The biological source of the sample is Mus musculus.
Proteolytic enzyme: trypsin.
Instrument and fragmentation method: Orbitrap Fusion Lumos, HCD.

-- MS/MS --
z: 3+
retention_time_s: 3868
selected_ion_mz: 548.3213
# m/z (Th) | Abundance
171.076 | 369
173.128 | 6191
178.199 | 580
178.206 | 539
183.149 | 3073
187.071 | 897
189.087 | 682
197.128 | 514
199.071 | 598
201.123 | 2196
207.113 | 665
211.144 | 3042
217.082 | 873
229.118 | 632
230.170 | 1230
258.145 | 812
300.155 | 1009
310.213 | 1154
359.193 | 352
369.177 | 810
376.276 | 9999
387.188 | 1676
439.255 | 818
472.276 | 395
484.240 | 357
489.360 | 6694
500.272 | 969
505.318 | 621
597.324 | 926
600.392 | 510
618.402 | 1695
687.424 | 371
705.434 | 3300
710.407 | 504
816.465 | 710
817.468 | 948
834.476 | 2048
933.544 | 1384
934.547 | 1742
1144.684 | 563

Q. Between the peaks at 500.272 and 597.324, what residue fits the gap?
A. Gap 97.052: proline (P), residue mass 97.053.

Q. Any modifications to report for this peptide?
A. Yes. To be listed: a TMT 6/10/11-plex tag on K13.

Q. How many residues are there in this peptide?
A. The peptide has 13 residues.

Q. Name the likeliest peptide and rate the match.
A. SLGEIPIVESEIK(+229.16)
Certainty: high, 99%
Also possible: none close

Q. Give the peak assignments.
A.
376.276	y1
489.360	y2
173.128	a2
705.434	y4
183.149	IP-CO internal
211.144	IP internal
201.123	b2
834.476	y5
618.402	y3
387.188	b4
933.544	y6
230.170	whole tag
310.213	PIV internal
300.155	LGE internal
500.272	b5
597.324	b6
187.071	GE internal
217.082	ES internal
439.255	PIVE internal
258.145	b3
369.177	b4-H2O
816.465	y5-H2O
189.087	ES-CO internal
229.118	VE internal
199.071	ES-H2O internal
600.392	y3-H2O
710.407	b7
472.276	a5
687.424	y4-H2O
359.193	a4

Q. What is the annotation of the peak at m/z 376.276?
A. The peak at m/z 376.276 comes from y1, that is, the last residue (K), charge 1+.